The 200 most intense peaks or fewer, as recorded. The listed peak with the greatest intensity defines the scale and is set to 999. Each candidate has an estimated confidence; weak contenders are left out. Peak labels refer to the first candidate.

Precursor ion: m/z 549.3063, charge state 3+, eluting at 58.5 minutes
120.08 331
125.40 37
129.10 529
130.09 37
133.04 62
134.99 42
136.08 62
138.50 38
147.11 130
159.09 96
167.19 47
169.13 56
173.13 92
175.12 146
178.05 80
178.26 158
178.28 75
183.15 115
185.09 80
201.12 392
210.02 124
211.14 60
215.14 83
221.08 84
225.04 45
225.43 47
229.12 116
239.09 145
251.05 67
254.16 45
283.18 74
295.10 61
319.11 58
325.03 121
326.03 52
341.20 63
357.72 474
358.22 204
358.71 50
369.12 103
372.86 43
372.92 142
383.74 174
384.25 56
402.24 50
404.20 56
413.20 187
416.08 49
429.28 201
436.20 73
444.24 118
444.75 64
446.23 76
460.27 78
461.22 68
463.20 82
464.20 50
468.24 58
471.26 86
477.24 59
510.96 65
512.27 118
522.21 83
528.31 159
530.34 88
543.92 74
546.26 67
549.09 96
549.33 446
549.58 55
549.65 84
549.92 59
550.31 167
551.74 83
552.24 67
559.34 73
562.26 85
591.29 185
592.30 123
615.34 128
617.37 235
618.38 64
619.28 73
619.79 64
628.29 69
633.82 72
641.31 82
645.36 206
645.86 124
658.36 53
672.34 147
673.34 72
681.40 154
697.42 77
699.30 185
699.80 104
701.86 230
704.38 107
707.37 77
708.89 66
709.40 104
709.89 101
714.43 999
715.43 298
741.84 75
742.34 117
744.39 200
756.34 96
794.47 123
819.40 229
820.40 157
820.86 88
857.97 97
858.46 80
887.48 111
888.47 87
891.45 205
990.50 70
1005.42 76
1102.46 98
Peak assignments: y1 (175.12); y3 (402.24); y4 (530.34); y5 (617.37); y6 (714.43); y6++ (357.72); y10++ (645.36); y11++ (709.40); y12+++ (510.96); b2 (229.12); b5 (672.34); b6 (819.40); a2 (201.12); int. WEF (463.20); int. KWEF (591.29); immonium F (120.08); immonium W (159.09); y6++ isotope (358.22); int. WEF isotope (464.20); int. KWEF isotope (592.30); y5 isotope (618.38); y10++ isotope (645.86); b5 isotope (673.34); y6 isotope (715.43)
Matches:
- DIKWEFIPSKNLR (99%)
Molecular formula: C77H120N20O20
Theoretical neutral mass: 1644.8988 Da
Taxon: Mus musculus
Observed mass: 1644.897 Da
Residues the ladder does not order: W4-E5, N11-L12

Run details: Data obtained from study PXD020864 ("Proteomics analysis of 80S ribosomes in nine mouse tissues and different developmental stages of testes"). Sample: Mus musculus. Conditions of this sample: material: kidney; time: adult; extract: 80S ribosome (monosome) proteins. Digestion of the proteins employed trypsin. How were the spectra acquired? On Orbitrap Fusion Lumos, using HCD.